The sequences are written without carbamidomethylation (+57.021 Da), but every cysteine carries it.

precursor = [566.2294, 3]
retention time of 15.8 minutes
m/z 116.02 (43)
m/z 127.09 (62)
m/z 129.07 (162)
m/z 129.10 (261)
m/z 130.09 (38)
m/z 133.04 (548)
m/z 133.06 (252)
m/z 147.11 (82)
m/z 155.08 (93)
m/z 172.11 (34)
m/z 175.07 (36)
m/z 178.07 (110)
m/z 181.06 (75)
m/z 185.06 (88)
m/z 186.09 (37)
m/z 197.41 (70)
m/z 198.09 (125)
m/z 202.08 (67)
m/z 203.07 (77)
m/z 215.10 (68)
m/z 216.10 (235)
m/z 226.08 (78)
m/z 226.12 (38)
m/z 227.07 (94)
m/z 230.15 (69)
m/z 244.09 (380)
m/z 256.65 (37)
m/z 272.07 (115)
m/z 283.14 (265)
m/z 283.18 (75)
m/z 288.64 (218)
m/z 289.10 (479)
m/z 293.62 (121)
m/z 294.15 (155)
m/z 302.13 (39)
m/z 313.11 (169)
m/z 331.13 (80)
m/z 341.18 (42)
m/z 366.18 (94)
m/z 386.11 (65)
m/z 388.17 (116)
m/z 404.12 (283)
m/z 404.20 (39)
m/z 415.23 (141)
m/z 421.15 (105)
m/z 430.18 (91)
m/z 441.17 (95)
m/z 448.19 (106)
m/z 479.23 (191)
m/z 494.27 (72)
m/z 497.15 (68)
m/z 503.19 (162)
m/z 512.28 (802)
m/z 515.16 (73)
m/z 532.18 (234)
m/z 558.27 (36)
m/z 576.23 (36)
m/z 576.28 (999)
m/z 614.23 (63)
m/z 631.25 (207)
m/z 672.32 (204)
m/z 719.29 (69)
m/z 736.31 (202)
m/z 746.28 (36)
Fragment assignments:
147.11  y1
294.15  y2
479.23  y4
576.28  y5
288.64  y5^2
736.31  y6
244.09  b2
404.12  b3
532.18  b4
631.25  b5
746.28  b6
129.10  y1-H2O
130.09  y1-NH3
230.15  y2-CH4SO
404.20  y3-H2O
415.23  y4-CH4SO
512.28  y5-CH4SO
256.65  y5-CH4SO^2
672.32  y6-CH4SO
719.29  y6-NH3
226.08  b2-H2O
227.07  b2-NH3
386.11  b3-H2O
515.16  b4-NH3
614.23  b5-NH3
216.10  a2
283.14  internal-PGQ
302.13  internal-VDS
313.11  internal-DSQ-H2O
331.13  internal-DSQ
388.17  internal-CQV
430.18  internal-PGQM[Oxidation]
503.19  internal-CQVD
133.04  imm C(cam)
First choice: DQCQVDSQCPGQM[Oxidation]K (prob. 99%)
Modifications: oxidation on M13
Elemental formula: C64H105N21O27S3
Monoisotopic mass: 1695.6651 Da
Precursor mass error: +0.8 ppm
Explained intensity: 70%
Bond coverage: 10 of 13
From protein: WAP four-disulfide core domain protein 2 (WFDC2, Q14508)
Protein positions: 95-108
Protein's organism: Homo sapiens
Precursor neutral mass: 1695.666 Da

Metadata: This sample is of Homo sapiens origin. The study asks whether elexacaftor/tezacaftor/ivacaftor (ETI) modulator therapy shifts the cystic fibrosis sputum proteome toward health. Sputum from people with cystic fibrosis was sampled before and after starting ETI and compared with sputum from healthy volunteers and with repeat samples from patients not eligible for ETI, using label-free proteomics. Sample conditions: material: sputum. Cleavage enzyme: trypsin. Spectrometer: Q Exactive HF.